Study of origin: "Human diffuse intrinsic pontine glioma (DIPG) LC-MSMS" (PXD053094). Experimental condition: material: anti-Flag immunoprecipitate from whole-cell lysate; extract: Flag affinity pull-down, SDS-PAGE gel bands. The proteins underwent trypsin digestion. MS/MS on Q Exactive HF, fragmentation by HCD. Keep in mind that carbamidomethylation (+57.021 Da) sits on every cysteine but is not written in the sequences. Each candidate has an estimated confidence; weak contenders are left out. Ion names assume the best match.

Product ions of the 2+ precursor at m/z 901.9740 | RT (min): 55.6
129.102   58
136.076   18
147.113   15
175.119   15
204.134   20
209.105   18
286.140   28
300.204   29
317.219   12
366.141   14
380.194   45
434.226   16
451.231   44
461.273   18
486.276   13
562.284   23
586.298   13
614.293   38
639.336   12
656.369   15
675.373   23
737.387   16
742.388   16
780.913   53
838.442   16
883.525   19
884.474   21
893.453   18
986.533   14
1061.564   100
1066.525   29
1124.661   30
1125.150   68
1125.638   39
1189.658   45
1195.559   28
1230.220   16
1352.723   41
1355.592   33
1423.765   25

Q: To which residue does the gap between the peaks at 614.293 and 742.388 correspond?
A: The observed gap, 128.095, agrees with the residue mass of lysine (K), 128.095.

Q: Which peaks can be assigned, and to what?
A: y1 (147.11); y2 (204.13); y3 (317.22); y5 (461.27); y7 (737.39); y10 (1061.56); y11 (1189.66); y12 (1352.72); y13 (1423.77); y14²⁺ (780.91); b3 (380.19); b4 (451.23); b5 (614.29); b6 (742.39); y1-H2O (129.10); a5 (586.30); internal-HA (209.11); imm Y (136.08)

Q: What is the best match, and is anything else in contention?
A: {"LEHAYKPVQFEGSLGK": "99%"}

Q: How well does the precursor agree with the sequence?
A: Calculation gives m/z 901.9754, hence an error of -1.6 ppm.

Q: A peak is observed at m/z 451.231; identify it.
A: At m/z 451.231 the ion is b4, which denotes the first 4 residues (LEHA), charge 1+.

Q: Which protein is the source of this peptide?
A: Protein PAT1 homolog 1 (PATL1, Q86TB9), residues 469 to 484.

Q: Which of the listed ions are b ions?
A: b3, b4, b5 and b6.